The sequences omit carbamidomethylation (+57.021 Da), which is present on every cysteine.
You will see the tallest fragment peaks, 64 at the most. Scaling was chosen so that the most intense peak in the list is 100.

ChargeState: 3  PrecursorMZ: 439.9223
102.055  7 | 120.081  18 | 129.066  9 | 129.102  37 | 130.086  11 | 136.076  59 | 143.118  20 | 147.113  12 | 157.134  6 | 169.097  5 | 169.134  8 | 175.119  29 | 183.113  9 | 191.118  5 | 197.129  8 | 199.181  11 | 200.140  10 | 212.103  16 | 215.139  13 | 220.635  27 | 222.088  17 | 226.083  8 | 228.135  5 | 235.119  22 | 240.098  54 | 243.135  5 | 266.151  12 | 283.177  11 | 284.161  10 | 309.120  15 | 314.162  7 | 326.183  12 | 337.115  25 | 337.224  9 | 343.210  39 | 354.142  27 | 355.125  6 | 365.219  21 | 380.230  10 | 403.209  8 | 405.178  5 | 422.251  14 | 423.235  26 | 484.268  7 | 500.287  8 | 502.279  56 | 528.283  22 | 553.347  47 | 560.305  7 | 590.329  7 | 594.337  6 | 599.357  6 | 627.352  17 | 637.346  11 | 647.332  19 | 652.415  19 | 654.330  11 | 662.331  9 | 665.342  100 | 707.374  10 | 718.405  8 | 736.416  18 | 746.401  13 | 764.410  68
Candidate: unknown
Neutral mass: 1316.745 Da

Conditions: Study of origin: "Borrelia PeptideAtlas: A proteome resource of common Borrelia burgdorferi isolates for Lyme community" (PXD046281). The sample is from Borreliella burgdorferi. Sample conditions: run type: fraction series; strain: B31-5A4; extract: total proteome, high pH reversed-phase fractionation; fraction: fraction 2.